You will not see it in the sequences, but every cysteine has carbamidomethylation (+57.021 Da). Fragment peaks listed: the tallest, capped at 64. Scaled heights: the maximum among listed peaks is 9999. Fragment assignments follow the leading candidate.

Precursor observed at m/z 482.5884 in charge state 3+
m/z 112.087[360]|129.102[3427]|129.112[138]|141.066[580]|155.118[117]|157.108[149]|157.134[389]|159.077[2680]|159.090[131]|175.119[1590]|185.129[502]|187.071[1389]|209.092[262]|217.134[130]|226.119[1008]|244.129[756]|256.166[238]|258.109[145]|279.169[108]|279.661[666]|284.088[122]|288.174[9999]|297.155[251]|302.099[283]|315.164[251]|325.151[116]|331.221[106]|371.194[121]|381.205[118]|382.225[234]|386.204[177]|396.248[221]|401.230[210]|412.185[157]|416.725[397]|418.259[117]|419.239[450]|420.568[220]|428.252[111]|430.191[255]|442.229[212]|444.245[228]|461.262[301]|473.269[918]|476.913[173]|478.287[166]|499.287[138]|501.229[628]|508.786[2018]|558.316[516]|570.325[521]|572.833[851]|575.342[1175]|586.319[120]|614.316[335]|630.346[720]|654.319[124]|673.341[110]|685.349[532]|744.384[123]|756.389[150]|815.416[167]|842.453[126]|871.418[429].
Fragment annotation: y1 +R = 175.119; y2 +R = 331.221; y3 +F = 478.287; y4 +P = 575.342; y4^2 = 288.174; y6^2 +AD = 381.205; y7^2 +A = 416.725; y8^2 +L = 473.269; y9^2 +A = 508.786; y10^2 +K = 572.833; y10^3 = 382.225; y11^2 +D = 630.346; y11^3 = 420.568; y12^3 +A = 444.245; b2 +DA = 187.071; b3 +D = 302.099; b4 +K = 430.191; b5 +A = 501.229; b6 +L = 614.316; b7 +A = 685.349; b8 +A = 756.389; b9 +D = 871.418; y1-H2O = 157.108; y3-NH3 = 461.262; y4-NH3 = 558.316; y4-NH3^2 = 279.661; y5-NH3 = 673.341; y6-NH3 = 744.384; y7-NH3 = 815.416; b3-H2O = 284.088; b4-H2O = 412.185; a2 = 159.077; a6 = 586.319; prec-NH3^3 = 476.913; int. AL-CO = 157.134; int. AL = 185.129; int. DK = 244.129; int. ALA = 256.166; int. AAD = 258.109; int. ADK = 315.164; int. LAAD = 371.194; int. ADKA = 386.204; int. PFR = 401.230; int. DKAL = 428.252; R-NH3 immonium = 112.087; R immonium = 129.112
Plausible peptides: {"DADKALAADPFRR": "99%"}
Mods: none | Molecular formula: C62H100N20O20 | Monoisotopic mass: 1444.7423 Da | Share of listed intensity explained: 80% | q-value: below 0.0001 | Order not fixed by the main ion series: none

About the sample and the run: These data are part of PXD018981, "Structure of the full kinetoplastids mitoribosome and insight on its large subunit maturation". Species in the dataset: Leishmania tarentolae and Trypanosoma cruzi cruzi. Proteolysis: trypsin. These are HCD spectra acquired on Q Exactive.